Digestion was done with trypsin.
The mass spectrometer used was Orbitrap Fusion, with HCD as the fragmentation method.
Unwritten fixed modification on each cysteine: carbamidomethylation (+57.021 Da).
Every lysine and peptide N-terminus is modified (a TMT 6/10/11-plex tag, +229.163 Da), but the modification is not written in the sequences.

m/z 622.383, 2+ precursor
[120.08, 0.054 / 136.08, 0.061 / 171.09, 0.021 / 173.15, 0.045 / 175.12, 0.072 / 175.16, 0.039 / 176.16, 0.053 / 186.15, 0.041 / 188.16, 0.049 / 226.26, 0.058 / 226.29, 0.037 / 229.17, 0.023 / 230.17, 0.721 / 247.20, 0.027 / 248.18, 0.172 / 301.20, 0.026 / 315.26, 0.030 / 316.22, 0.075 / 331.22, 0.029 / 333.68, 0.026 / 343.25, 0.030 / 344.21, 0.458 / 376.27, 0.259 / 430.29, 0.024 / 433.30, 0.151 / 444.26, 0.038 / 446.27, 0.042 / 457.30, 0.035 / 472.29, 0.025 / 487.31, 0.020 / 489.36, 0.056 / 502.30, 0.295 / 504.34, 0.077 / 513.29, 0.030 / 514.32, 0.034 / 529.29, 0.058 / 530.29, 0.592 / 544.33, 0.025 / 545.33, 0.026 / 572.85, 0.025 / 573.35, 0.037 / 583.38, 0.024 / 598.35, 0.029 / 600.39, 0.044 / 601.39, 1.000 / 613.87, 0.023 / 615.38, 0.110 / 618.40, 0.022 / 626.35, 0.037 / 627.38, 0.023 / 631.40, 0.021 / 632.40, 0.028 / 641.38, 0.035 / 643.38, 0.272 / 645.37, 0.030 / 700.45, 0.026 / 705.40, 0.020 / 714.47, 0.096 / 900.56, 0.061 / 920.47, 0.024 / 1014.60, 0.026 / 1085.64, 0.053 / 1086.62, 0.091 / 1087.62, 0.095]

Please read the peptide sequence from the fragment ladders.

Precursor: m/z 622.383; charge: 2+; neutral mass: 1242.751 Da.

y series, read from the C-terminus, beginning at water plus a proton (19.018):
y1 376.27: +357.25 = K(+229.16)
y2 433.30: +57.03 = G
y3 504.34: +71.04 = A
y4 601.39: +97.05 = P
y5 714.47: +113.08 = L/I
What remains between the final y ion and the whole peptide (MH+)? 529.29 = a gap that may be H + Y, or N + W, after taking off the terminal +229.16 (this step gives no order)

Take a proton (1.007) as the start and read the b series from the N-terminus:
b1 344.21: +343.20 = N with the terminal +229.16
b2 530.29: +186.08 = W
b3 643.38: +113.09 = L/I

The match is the peptide NWIPAGK. Its calculated mass is 1242.749 Da. These steps cannot tell L from I.

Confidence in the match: 0.99
Peak annotations:
cleaved tag	230.17
y4 2+	301.20
a1	316.22
b1	344.21
y1	376.27
y2	433.30
y3-NH3	487.31
a2	502.30
y3	504.34
b2	530.29
y4-H2O	583.38
y4	601.39
precursor-NH3 2+	613.87
a3	615.38
b3-NH3	626.35
b3	643.38
y5	714.47